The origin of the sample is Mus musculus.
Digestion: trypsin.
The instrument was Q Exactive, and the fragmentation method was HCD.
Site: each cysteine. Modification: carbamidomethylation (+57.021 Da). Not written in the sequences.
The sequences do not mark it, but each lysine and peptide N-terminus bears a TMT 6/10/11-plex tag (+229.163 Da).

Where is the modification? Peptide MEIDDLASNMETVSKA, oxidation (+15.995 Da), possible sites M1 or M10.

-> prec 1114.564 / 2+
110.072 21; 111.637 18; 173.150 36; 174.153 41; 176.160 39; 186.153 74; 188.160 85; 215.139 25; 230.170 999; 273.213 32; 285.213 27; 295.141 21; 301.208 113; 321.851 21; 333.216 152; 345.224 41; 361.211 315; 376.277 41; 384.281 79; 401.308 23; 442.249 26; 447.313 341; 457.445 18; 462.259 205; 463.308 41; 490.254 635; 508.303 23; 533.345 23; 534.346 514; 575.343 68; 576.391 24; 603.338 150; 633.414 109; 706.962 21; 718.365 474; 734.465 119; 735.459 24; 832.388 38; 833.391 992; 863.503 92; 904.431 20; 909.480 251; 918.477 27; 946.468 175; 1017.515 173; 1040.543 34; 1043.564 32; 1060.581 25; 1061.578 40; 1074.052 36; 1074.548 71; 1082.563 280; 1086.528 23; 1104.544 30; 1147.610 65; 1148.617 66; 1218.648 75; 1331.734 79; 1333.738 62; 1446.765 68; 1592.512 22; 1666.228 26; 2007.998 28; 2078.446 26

Localization to M10 is in line with b2 at 490.254, b4 at 718.365 and b5 at 833.391; localization to M1 is not. The peptide is MEIDDLASNM[Oxidation]ETVSKA, with the modification on M10.

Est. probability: 0.99
Peak assignments: 447.31 [y2], 534.35 [y3], 633.41 [y4], 734.47 [y5], 863.50 [y6], 361.21 [b1], 490.25 [b2], 603.34 [b3], 718.37 [b4], 833.39 [b5], 946.47 [b6], 1017.52 [b7], 1104.54 [b8], 1060.58 [y8-CH4SO], 1147.61 [y9-CH4SO], 1218.65 [y10-CH4SO], 1331.73 [y11-CH4SO], 1446.77 [y12-CH4SO], 1086.53 [b8-H2O], 333.22 [a1], 462.26 [a2], 575.34 [a3], 918.48 [a6], 1082.56 [prec-CH4SO(2+)], 230.17 [cleaved tag], 1148.62 [y9-CH4SO+i]